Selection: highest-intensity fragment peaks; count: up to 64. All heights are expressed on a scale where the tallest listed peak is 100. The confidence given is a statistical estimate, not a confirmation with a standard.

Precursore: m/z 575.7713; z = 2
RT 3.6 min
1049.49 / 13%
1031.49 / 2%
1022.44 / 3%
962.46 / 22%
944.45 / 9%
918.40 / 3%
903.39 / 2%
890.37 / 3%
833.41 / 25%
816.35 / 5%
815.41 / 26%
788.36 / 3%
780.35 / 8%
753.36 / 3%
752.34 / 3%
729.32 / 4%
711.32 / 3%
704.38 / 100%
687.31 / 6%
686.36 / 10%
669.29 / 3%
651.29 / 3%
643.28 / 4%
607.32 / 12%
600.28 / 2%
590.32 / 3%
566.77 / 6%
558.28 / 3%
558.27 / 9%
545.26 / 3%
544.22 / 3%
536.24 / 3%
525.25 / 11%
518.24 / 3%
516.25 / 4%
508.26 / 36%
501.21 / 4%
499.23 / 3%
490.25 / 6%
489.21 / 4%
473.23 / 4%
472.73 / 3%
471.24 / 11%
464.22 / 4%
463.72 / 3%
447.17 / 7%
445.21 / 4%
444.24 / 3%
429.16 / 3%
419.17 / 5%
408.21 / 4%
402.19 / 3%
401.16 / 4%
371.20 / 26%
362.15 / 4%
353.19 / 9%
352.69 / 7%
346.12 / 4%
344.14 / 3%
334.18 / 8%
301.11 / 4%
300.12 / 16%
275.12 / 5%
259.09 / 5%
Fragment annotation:
y3	371.20
y4	508.26
y5	607.32
y6	704.38
y6++	352.69
y7	833.41
y8	962.46
y9	1049.49
y9++	525.25
b4	447.17
b6	643.28
b7	780.35
y4-H2O	490.25
y6-H2O	686.36
y7-H2O	815.41
y7-H2O++	408.21
y8-H2O	944.45
y8-H2O++	472.73
b3-H2O	300.12
b4-H2O	429.16
a4	419.17
a7	752.34
precursor-H2O++	566.77
internal EE	259.09
internal HH	275.12
internal PVH	334.18
internal HHS-H2O	344.14
internal SEE	346.12
internal HHS	362.15
internal PVHH	471.24
internal PVHHS	558.27
y8-H2O++ isotope	473.23
Best candidate: TSEEPVHHSK
Conf.: 99%
Chemical formula: C48H75N15O18
Theoretical neutral mass: 1149.5415 Da
Precursor mass error: -11.6 ppm
Share of listed intensity explained: 79%
Bond coverage: 7 of 9
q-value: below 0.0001
Cleavage: one end was not made by the enzyme
Residues whose order the peaks leave open: H8-K10

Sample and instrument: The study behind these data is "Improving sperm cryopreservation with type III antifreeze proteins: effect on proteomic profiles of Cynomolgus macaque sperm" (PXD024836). Sample details: organism: Macaca fascicularis; material: sperm. Proteolytic enzyme: trypsin. The instrument was timsTOF Pro.